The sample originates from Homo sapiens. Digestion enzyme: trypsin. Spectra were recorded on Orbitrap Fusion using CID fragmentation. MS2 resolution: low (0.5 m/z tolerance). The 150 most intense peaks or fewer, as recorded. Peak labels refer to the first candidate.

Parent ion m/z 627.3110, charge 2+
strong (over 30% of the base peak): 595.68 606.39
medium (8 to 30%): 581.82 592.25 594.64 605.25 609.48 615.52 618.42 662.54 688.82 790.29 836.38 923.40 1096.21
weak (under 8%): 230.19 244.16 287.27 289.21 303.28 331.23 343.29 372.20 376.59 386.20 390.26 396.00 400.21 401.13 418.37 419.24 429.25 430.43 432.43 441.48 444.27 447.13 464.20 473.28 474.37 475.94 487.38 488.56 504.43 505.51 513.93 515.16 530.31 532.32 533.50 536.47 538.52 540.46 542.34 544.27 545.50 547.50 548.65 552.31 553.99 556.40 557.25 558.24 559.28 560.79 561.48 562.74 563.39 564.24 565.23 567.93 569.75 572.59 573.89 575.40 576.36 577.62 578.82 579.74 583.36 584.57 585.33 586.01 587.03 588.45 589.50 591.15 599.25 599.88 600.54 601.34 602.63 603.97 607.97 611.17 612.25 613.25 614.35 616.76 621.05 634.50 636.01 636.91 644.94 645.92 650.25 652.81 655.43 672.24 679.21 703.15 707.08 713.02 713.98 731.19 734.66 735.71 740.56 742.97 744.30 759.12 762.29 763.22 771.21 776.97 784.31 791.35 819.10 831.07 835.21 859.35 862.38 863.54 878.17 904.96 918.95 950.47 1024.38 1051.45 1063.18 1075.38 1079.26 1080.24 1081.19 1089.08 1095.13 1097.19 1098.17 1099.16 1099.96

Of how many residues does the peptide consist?
8 residues long.

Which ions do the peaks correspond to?
precursor-18^2 (618.42); y6 (836.38); y7 (923.40); y4 (592.25); b4 (662.54); b5 (790.29); b2 (418.37); b1 (331.23); b6 (950.47); y3-17 (447.13); b2-18 (400.21); b5 13C (791.35); a2 (390.26)

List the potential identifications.
[TMT6plex]-TSPFQC[Carbamidomethyl]ER (0.95)

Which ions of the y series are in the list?
y4, y6 and y7.

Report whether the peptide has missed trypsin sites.
There are none.

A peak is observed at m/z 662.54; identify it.
At m/z 662.54: b4, corresponding to the first 4 residues (TSPF), charge 1+.